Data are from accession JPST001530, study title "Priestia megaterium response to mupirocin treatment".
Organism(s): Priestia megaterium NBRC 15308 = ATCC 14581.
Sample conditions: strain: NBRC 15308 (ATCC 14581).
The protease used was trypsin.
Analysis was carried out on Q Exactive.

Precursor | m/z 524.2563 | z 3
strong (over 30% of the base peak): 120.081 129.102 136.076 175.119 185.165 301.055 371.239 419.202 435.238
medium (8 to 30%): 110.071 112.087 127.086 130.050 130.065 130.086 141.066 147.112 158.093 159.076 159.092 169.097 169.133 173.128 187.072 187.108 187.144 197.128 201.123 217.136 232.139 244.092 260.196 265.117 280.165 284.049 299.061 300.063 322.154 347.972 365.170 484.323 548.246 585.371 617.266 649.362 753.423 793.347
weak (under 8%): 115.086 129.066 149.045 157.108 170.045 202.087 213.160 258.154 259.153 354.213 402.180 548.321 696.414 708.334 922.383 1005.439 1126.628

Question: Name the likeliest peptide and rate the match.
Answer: {"RFDESTGETILM[+15.9949]R": "high"}

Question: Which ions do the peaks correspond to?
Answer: 112.09 imm(R-NH3), 120.08 imm(F), 157.11 y1-H2O, 158.09 y1-NH3, 175.12 y1, 258.15 y2-CH4SO, 322.15 y2, 371.24 y3-CH4SO, 402.18 b3-NH3, 419.20 b3, 435.24 y3, 484.32 y4-CH4SO, 548.25 b4, 548.32 y4, 585.37 y5-CH4SO, 617.27 b5-H2O, 793.35 b7, 922.38 b8